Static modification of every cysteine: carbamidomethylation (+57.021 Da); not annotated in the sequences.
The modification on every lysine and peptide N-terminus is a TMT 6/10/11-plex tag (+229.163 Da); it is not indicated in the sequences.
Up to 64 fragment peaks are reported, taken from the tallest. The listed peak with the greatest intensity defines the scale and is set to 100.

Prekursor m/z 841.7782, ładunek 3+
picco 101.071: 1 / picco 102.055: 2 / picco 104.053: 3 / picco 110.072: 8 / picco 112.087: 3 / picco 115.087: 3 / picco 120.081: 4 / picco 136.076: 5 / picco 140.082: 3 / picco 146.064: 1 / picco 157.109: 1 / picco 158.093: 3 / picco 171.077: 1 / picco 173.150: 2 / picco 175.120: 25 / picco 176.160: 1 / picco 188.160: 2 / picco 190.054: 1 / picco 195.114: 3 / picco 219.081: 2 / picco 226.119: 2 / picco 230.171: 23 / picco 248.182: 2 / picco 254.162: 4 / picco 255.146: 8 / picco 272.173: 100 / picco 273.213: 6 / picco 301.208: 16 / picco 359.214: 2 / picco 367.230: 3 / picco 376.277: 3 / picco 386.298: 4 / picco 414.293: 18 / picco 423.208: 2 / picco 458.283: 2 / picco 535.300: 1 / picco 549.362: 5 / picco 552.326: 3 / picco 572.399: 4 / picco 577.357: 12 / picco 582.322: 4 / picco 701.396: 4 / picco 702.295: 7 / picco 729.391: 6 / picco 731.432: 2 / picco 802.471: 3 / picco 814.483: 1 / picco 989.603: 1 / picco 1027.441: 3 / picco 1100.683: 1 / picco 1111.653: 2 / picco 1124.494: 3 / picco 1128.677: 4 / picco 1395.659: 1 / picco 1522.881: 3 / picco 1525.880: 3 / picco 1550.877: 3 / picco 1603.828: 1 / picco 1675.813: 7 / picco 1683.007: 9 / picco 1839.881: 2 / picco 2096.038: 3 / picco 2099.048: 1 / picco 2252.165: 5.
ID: ALYPGALGRPPPMPPMNFDPR, high, 90%
Modifications: only the fixed ones
Mass error: -0.1 ppm
Bond coverage: 9 of 20
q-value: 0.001
From protein: Protein PRRC2A (PRRC2A, P48634)
Residues: 702-722
Organism: Homo sapiens
Observed mass: 2522.313 Da
Residues the ladder does not order: P4-G5, L7-R9, P10-M13, P14-D19
Peak identities: y1 175.120, y2 272.173, y12 1395.659, b1 301.208, b2 414.293, b3 577.357, b5 731.432, b6 802.471, b9 1128.677, b13 1550.877, b19 2252.165, y1-H2O 157.109, y1-NH3 158.093, y2-H2O 254.162, y2-NH3 255.146, b9-NH3 1111.653, a1 273.213, a2 386.298, a3 549.362, a9 1100.683, a13 1522.881, int PP 195.114, int PGA 226.119, int PPPM 423.208, int PGALGR 552.326, int PPMNFD 702.295, M immonium 104.053, R-NH3 immonium 112.087, F immonium 120.081, Y immonium 136.076, intact tag 230.171

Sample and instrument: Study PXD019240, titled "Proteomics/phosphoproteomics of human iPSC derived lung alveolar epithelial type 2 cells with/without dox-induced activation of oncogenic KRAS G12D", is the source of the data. Species of origin: Homo sapiens. Experimental condition: strain: iPSC line with NKX2-1 GFP and SFTPC tdTomato reporters; material: iPSC-derived alveolar epithelial type 2 cells; genotype: doxycycline-inducible KRAS G12D in AAVS1; extract: whole proteome; tmt mix: doxycycline vs vehicle. Digestion: trypsin. These spectra were measured on Q Exactive HF-X. Multiply charged fragments may be listed at their singly charged m/z, since the data were charge-deconvoluted.